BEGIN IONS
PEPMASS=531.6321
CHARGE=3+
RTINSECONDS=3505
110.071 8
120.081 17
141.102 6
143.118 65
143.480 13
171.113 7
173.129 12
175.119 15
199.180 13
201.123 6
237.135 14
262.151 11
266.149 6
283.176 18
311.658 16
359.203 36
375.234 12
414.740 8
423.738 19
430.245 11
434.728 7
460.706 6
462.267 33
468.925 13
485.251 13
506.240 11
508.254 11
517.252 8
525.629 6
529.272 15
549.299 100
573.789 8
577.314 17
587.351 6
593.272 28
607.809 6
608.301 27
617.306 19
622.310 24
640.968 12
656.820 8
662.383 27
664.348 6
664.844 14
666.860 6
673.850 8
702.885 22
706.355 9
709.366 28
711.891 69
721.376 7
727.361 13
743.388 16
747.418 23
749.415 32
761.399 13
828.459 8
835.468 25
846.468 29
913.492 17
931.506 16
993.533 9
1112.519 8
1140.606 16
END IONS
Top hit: GIPK(cam)FFPSLSSLSR (75%); or something else (25%)
Fragment annotation: 120.081: imm(F), 143.118: a(2), 171.113: b(2), 173.129: internal SL-CO, 175.119: y(1), 201.123: internal SL, 262.151: y(2), 266.149: y(5)-H2O^2+, 283.176: internal PK(cam), 375.234: y(3), 423.738: y(8)^2+, 430.245: internal PK(cam)F, 462.267: y(4), 525.629: parent-H2O^3+, 549.299: y(5), 577.314: internal PK(cam)FF, 662.383: y(6), 702.885: y(12)-H2O^2+, 711.891: y(12)^2+, 747.418: b(6), 749.415: y(7), 761.399: internal PK(cam)FFPS, 828.459: y(8)-H2O, 846.468: y(8), 913.492: b(8)-H2O, 931.506: b(8), 993.533: y(9), 1140.606: y(10)

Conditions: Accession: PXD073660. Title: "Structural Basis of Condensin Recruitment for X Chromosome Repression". Sample organism: Caenorhabditis elegans. Recombinant proteins cross-linked with 0.5 mM BS3, cross-linked bands excised from SDS-PAGE, in-gel trypsin digest; Vanquish Neo with 50 cm µPAC Neo column, 60 min gradient; Orbitrap Ascend DDA, stepped HCD. For digestion, trypsin was used. Instrument = Orbitrap Ascend.